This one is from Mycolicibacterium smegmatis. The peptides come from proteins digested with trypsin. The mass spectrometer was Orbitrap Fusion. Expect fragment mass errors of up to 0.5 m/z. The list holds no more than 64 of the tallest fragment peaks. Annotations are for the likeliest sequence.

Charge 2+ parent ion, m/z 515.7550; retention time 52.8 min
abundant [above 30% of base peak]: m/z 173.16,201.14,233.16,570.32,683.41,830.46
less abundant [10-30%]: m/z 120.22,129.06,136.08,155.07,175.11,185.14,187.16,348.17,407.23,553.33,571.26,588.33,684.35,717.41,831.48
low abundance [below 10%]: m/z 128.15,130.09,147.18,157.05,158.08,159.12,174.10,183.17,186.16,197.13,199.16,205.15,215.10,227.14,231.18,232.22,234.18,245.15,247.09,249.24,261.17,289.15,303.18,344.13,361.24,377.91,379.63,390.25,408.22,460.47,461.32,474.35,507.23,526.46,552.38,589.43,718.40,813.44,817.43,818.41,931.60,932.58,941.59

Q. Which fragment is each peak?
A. y4 (570.32), y6 (830.46), a2 (173.16), b2 (201.14), y5 (683.41), y6 13C (831.48), y1 (175.11), immonium F (120.22), y3 (407.23), y4 13C (571.26), b3 (348.17), y4-NH3 (553.33), y5 13C (684.35), immonium Y (136.08), y2-NH3 (289.15), y3-NH3 (390.25), b2-H2O (183.17), y4-H2O (552.38), y1-NH3 (158.08), y6-NH3 (813.44), y3 13C (408.22), y1-H2O (157.05), b4 (461.32)

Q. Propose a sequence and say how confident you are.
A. AEFIYTMR
Confidence: 99%